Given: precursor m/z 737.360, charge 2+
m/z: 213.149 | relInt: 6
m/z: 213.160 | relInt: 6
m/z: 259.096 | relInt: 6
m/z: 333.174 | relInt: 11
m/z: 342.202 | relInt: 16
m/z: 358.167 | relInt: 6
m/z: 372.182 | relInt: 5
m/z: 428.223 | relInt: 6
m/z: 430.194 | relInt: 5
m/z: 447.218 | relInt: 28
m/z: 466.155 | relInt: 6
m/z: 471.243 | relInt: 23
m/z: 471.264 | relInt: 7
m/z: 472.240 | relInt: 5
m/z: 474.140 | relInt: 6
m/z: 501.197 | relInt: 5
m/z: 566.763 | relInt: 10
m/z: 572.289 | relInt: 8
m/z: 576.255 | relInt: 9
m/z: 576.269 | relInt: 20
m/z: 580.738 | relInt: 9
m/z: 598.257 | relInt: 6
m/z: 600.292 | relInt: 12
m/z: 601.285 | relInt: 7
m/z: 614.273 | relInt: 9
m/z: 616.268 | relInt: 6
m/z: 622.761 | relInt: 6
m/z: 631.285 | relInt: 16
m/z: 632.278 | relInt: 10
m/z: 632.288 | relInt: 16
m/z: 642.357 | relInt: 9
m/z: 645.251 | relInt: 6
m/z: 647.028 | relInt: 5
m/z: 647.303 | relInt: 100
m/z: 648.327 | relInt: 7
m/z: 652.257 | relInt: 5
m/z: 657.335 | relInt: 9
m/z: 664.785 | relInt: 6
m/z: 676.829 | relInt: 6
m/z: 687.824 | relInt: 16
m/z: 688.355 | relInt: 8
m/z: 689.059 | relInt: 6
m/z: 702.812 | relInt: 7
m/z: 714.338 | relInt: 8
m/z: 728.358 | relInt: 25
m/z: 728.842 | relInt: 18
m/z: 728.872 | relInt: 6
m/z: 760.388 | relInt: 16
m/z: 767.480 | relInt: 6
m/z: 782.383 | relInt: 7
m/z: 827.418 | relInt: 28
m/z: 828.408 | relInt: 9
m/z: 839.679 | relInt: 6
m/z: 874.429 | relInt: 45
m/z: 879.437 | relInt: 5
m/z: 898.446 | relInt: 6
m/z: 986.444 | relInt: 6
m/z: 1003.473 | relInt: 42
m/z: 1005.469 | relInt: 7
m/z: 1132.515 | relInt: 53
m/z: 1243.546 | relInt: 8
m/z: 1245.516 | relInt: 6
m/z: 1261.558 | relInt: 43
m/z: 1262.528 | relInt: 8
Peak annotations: 333.17: y3 +ADK, 447.22: y4 +N, 576.27: y5 +E, 647.30: y6 +A, 760.39: y7 +L, 874.43: y8 +N, 1003.47: y9 +E, 1132.52: y10 +E, 566.76: y10^2, 1261.56: y11 +E, 631.29: y11^2, 687.82: y12^2 +L, 213.16: b2 +VL, 342.20: b3 +E, 471.24: b4 +E, 600.29: b5 +E, 714.34: b6 +N, 827.42: b7 +L, 898.45: b8 +A, 430.19: y4-NH3, 372.18: y7-NH3^2, 986.44: y9-NH3, 1243.55: y11-H2O, 622.76: y11-NH3^2, 728.36: prec-H2O^2, 728.84: prec-NH3^2
Sequence: VLEEENLAENADK
Confidence in the match: almost certain
PTMs: none
Share of listed intensity explained: 68%
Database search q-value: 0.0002
Precursor neutral mass: 1472.705 Da

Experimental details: Organism(s): Mus musculus. Sample conditions: material: liver; extract: endogenous peptide extract. Protease treatment was omitted before the peptides were measured. Instrument for these spectra: timsTOF HT.